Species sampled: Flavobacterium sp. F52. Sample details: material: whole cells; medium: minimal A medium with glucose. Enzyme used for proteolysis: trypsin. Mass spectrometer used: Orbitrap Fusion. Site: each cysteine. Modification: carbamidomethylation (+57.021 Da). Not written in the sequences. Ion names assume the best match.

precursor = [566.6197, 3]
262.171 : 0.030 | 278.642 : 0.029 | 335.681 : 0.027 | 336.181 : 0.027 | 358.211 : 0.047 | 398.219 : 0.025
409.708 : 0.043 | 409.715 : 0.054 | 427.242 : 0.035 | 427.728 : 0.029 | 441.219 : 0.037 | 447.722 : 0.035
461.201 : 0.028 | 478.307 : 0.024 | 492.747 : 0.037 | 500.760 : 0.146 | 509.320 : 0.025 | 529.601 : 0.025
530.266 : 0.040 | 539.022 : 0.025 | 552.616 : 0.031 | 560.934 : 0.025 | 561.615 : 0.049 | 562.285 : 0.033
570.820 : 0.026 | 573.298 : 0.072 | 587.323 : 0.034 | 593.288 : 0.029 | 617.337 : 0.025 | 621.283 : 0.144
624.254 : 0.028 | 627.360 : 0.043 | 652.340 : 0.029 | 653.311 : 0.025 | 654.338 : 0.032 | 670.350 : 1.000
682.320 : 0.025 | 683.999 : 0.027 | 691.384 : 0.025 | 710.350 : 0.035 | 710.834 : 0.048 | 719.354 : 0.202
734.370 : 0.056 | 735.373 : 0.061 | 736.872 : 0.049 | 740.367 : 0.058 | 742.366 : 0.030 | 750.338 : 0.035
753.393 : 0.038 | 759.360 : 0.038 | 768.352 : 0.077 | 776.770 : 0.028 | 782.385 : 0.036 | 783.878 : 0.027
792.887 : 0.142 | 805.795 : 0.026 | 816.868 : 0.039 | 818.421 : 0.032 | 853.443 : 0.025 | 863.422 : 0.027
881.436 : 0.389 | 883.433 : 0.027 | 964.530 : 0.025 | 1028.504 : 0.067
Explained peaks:
358.21  y(3) +PNK
573.30  y(5) +NT
670.35  y(6) +P
335.68  y(6)^2
792.89  y(13)^2
734.37  b(6)
881.44  b(7) +F
441.22  b(7)^2
1028.50  b(8) +F
719.35  b(12)^2
278.64  y(5)-NH3^2
652.34  y(6)-H2O
783.88  y(13)-H2O^2
587.32  b(5)-H2O
863.42  b(7)-H2O
710.35  b(12)-H2O^2
710.83  b(12)-NH3^2
853.44  a(7)
Peptide: LFSKEEFFPNTPNK (0.99)
Mods: none | Molecular formula: C80H116N18O23 | Precursor mass error: -5.2 ppm | Share of listed intensity explained: 56% | Cleavages seen: 7 of 13 | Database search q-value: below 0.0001 | Source protein: NADH-quinone oxidoreductase subunit H (nqo8, A0AAC9CYH9)